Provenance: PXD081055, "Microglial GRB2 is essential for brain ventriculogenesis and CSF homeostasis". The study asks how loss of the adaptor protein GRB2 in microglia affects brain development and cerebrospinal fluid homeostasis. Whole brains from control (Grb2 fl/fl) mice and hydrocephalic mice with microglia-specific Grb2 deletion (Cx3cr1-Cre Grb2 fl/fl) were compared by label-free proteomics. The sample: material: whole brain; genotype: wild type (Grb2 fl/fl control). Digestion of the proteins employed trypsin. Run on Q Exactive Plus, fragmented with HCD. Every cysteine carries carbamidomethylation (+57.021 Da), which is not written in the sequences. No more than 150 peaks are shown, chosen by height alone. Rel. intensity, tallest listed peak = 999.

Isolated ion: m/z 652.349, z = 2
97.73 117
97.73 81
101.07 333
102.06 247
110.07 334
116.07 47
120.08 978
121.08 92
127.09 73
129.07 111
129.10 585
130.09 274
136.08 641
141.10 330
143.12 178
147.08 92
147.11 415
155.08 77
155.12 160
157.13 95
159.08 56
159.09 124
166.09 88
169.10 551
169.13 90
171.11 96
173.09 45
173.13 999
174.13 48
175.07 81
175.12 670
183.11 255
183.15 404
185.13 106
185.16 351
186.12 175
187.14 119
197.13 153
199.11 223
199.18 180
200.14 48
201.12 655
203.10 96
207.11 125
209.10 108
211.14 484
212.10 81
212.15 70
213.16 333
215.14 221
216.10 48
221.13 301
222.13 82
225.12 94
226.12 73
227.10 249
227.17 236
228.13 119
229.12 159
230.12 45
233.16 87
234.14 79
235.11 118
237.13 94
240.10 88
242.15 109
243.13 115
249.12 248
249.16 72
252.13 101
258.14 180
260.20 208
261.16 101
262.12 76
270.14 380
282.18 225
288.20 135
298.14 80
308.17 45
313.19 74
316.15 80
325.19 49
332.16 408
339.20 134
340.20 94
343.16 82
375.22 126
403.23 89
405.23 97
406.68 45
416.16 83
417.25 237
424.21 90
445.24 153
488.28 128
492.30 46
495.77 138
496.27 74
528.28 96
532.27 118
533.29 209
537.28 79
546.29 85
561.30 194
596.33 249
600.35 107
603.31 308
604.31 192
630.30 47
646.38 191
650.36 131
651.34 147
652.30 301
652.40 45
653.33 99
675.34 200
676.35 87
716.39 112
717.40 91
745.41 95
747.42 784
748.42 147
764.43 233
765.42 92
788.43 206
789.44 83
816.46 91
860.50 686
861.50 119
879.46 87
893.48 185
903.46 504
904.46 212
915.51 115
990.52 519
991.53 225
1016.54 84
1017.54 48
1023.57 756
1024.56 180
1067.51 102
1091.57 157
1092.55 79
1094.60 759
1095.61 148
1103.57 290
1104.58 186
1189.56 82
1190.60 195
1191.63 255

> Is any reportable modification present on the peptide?
The answer is no.

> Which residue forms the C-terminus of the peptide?
The residue is lysine (K).

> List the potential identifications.
LSSIDLNWDLK [99%]

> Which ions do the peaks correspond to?
129.10: y1-H2O
130.09: y1-NH3
147.11: y1
159.09: Imm-W
173.13: a2
174.13: a2 isotope
183.11: b2-H2O
201.12: b2
260.20: y2
270.14: b3-H2O
298.14: int(SID-H2O)
316.15: int(SID)
343.16: int(DLN)
375.22: y3
416.16: int(NWD)
561.30: y4
675.34: y5
676.35: y5 isotope
788.43: y6
789.44: y6 isotope
903.46: y7
904.46: y7 isotope
1016.54: y8
1017.54: y8 isotope
1103.57: y9
1104.58: y9 isotope
1190.60: y10
Probably co-isolated: LPAYLTIQMVR (2+, m/z 652.87): y1 175.12, b2 211.14, b3 282.18, y3 405.23, b4 445.24, y4 533.29, y6 747.42, y7 860.50, y8 1023.57, y9 1094.60